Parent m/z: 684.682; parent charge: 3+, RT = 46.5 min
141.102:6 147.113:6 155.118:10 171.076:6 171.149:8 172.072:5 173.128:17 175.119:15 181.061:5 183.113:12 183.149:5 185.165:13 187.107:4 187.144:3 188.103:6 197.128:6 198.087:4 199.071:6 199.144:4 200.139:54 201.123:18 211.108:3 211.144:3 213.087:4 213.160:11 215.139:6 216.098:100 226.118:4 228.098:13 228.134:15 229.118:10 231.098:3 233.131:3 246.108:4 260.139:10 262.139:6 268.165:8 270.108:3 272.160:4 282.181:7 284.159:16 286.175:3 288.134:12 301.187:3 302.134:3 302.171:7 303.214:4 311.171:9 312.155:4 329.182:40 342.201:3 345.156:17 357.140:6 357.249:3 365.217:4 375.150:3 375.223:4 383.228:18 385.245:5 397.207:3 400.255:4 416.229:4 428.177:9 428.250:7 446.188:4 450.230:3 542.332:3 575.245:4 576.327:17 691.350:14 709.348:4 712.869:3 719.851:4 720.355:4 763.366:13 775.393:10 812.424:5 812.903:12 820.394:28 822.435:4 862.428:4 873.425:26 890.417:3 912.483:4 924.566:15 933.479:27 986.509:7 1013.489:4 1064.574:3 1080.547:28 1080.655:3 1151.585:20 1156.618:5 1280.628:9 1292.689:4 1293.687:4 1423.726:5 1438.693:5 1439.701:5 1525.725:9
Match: TNLVVSGTEAFIEDSWKR
Confidence in the match: confident
Mods: none | Chemical formula: C91H142N24O30 | Cleavages seen: 14 of 17 | Taxon: Aliivibrio salmonicida | Neutral mass: 2051.024 Da
Annotated peaks: [(216.10, "b2"), (329.18, "b3"), (1080.55, "y8"), (820.39, "y6"), (933.48, "y7"), (1151.59, "y9"), (576.33, "y4"), (175.12, "y1"), (691.35, "y5"), (763.37, "y13²⁺"), (185.17, "int LV-CO"), (228.10, "int SGT-H2O"), (812.90, "y14²⁺"), (213.16, "int LV"), (1280.63, "y10"), (311.17, "b3-H2O"), (1525.73, "y13"), (268.17, "int VVS-H2O"), (171.15, "int VV-CO"), (428.25, "b4"), (199.07, "b2-NH3"), (188.10, "a2"), (1439.70, "y12 iso1"), (1438.69, "y12"), (199.14, "int VV"), (720.36, "y12²⁺ iso1"), (400.26, "a4"), (198.09, "b2-H2O"), (187.11, "int VS"), (719.85, "y12²⁺"), (312.16, "b3-NH3"), (213.09, "int TE-H2O"), (303.21, "y2"), (862.43, "y15²⁺"), (246.11, "int SGT"), (301.19, "a3"), (375.15, "int SGTE"), (231.10, "int TE"), (302.13, "int TEA"), (286.18, "int VVS")]
Probably mixed in: NITVTVMDLNKLNGYLDK (3+, m/z 684.37): y1 147.11, b2 228.13, y2 262.14, y3 375.22, y6 709.35, y7 822.44, y9 1064.57, y11 1292.69, y12 1423.73

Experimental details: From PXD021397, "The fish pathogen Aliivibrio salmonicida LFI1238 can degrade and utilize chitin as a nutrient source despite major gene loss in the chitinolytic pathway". Sample from Aliivibrio salmonicida LFI1238. Experimental condition: strain: LFI1238; medium: minimal medium with 1% beta-chitin as sole carbon source; time: mid-exponential phase. Proteolysis was carried out with trypsin. Which instrument and fragmentation? Q Exactive and HCD.